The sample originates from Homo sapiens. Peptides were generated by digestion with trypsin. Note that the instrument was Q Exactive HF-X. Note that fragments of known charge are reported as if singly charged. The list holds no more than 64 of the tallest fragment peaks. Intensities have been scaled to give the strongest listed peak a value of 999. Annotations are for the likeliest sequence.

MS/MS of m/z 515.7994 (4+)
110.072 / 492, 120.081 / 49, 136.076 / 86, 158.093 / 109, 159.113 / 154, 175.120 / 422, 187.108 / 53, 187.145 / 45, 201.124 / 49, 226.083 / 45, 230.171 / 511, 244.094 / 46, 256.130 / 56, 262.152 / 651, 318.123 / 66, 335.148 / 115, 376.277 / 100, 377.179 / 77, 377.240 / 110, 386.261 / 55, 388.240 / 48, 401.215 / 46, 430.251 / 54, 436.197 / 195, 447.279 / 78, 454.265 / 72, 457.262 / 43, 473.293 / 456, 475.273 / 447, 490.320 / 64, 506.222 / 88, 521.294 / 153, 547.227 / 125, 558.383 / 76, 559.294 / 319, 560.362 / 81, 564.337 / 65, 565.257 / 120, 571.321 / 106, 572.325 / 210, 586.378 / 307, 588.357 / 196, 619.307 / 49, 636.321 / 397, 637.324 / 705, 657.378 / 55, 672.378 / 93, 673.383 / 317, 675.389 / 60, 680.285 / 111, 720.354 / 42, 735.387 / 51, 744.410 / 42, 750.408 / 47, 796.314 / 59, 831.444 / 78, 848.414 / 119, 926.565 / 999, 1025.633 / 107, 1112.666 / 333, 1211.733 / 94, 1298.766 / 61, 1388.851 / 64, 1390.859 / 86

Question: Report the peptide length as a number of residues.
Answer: 16 residues.

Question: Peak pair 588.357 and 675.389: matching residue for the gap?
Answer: They sit 87.032 apart, and that matches serine (S) (residue mass 87.032).

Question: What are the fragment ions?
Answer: 175.12 = y1, 401.22 = y3, 926.57 = y6, 1025.63 = y7, 1112.67 = y8, 1211.73 = y9, 1298.77 = y10, 388.24 = b2, 475.27 = b3, 588.36 = b4, 675.39 = b5, 158.09 = y1-NH3, 457.26 = b3-H2O, 657.38 = b5-H2O, 744.41 = b6-H2O, 831.44 = b7-H2O, 447.28 = a3, 560.36 = a4, 230.17 = cleaved tag

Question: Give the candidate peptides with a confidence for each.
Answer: (tmt)-TGSISSSVSVPAK(tmt)PER
Assignment confidence: firm